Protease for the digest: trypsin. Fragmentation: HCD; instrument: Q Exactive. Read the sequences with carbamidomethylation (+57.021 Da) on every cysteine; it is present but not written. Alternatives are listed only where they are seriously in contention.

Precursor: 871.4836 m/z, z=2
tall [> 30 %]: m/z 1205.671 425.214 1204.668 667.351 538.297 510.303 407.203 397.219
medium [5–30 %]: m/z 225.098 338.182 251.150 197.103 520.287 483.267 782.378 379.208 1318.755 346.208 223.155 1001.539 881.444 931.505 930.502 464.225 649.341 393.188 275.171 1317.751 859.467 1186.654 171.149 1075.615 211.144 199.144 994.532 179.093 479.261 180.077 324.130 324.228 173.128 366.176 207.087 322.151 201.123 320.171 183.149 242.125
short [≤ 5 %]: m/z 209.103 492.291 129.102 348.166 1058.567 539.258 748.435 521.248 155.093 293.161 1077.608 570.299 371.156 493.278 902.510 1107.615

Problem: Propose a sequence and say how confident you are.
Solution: SLSHLPIIVDPSHAAGK (98%)

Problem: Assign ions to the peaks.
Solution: 129.10 is y1-H2O, 173.13 is a2, 183.15 is int(LP-CO), 197.10 is int(SH-CO), 201.12 is b2, 207.09 is int(SH-H2O), 209.10 is int(HA), 211.14 is int(LP), 223.16 is int(HL-CO), 225.10 is int(SH), 251.15 is int(HL), 275.17 is y3, 320.17 is int(LSH-H2O), 322.15 is int(PSH), 324.23 is int(LPI), 338.18 is int(LSH), 346.21 is y4, 393.19 is int(PSHA), 397.22 is a4, 407.20 is b4-H2O, 425.21 is b4, 464.23 is int(PSHAA), 483.27 is y5, 510.30 is a5, 520.29 is b5-H2O, 521.25 is int(PSHAAG), 538.30 is b5, 570.30 is y6, 649.34 is y7-H2O, 667.35 is y7, 748.44 is b7, 782.38 is y8, 881.44 is y9, 994.53 is y10, 1075.62 is b10, 1107.62 is y11, 1186.65 is y12-H2O, 1204.67 is y12, 1205.67 is y12+i, 1317.75 is y13, 1318.76 is y13+i

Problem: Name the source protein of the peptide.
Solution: Phospho-2-dehydro-3-deoxyheptonate aldolase (Cthe_1795, A3DGD7, Acetivibrio thermocellus), residues 260 to 276.

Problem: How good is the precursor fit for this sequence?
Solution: theoretical_mz=871.4834; error=+0.2 ppm.

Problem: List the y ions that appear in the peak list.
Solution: y3, y4, y5, y6, y7, y8, y9, y10, y11, y12 and y13.